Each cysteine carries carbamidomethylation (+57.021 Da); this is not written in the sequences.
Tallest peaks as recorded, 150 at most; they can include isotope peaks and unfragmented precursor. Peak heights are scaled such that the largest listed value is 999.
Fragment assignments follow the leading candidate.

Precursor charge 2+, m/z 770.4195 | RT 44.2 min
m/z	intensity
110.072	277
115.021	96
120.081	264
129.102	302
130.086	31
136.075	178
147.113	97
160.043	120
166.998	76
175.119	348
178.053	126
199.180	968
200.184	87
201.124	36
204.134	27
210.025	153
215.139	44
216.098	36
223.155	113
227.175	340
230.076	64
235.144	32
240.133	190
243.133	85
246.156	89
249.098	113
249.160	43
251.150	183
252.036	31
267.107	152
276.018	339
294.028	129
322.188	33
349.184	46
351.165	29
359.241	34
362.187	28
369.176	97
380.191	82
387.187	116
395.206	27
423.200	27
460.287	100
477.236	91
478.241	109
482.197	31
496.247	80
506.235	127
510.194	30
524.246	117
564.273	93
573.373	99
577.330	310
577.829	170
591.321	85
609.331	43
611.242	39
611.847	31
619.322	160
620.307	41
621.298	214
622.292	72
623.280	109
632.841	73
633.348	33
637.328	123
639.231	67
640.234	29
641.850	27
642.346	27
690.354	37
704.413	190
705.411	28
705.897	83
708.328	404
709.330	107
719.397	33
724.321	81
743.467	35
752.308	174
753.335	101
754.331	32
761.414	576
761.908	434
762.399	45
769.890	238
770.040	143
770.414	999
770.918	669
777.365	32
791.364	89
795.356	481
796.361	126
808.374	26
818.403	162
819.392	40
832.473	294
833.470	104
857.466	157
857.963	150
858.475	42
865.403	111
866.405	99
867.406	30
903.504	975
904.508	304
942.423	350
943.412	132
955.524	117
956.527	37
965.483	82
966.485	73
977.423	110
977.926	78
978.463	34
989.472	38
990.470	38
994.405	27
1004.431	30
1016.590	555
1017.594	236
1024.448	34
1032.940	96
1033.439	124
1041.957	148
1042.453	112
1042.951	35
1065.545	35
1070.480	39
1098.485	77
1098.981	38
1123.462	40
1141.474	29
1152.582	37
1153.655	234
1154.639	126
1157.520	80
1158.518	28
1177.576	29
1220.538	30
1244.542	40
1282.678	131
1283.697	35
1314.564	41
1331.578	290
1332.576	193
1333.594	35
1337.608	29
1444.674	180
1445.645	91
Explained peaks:
110.07  imm(H)
175.12  y1
240.13  b2-H2O
246.16  y2
322.19  internal-HLA
359.24  y3
369.18  b3-H2O
380.19  internal-EHL
387.19  b3
395.21  internal-KEH
460.29  y4
496.25  a4
506.24  b4-H2O
524.25  b4
573.37  y5
577.33  y10++
577.83  y10++ iso1
609.33  a5
619.32  b5-H2O
620.31  b5-NH3
632.84  y11-H2O++
633.35  y11-H2O++ iso1
637.33  b5
641.85  y11++
642.35  y11++ iso1
690.35  b6-H2O
704.41  y6
705.41  y6 iso1
705.90  y12++
761.41  precursor-H2O++
770.41  precursor++
770.92  precursor++ iso1
819.39  b7-NH3
832.47  y7
833.47  y7 iso1
903.50  y8
904.51  y8 iso1
1016.59  y9
1017.59  y9 iso1
1153.66  y10
Proposed peptide: EKEHLAQMLTIAR [0.99]
PTMs: none
Chemical formula: C66H114N20O20S
Calculated mass: 1538.8239 Da
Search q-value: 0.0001
Precursor neutral mass: 1538.824 Da

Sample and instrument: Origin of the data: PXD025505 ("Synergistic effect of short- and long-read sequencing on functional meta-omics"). Sample conditions: organism: human gut metagenome; material: feces; clinical group: healthy; extract: protein fraction from sequential DNA/RNA/protein extraction, in-gel tryptic digest. Enzyme used for proteolysis: trypsin. Acquired on Q Exactive HF.